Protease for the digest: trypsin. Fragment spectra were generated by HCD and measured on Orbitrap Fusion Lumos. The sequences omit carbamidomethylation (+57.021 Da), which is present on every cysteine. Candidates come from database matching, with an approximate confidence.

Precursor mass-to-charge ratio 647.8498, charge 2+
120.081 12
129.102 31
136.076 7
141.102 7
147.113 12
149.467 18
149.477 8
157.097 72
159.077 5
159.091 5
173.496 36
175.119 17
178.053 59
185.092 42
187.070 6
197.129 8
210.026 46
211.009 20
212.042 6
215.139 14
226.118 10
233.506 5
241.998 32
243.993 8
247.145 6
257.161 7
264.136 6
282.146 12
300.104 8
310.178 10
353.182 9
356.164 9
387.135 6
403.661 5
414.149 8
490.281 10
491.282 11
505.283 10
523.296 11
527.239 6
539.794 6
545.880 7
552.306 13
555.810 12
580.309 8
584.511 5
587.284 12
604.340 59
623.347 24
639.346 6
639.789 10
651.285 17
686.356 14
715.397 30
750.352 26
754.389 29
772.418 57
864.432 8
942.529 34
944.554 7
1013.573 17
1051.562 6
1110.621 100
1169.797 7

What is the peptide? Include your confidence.
SPPAGLGPQPAFR
How sure: 99%

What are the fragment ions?
120.08  imm. F
157.10  a2
175.12  y1
185.09  b2
226.12  internal PQ
264.14  b3-H2O
282.15  b3
353.18  b4
490.28  y4
505.28  b6-H2O
523.30  b6
555.81  y11++
580.31  b7
604.34  y12++
639.35  prec-NH3++
715.40  y6
772.42  y7
942.53  y9
1013.57  y10
1110.62  y11

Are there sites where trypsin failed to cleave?
There are none.

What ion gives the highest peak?
m/z 1110.621 corresponds to y11, i.e. the last 11 residues (PAGLGPQPAFR), charge 1+.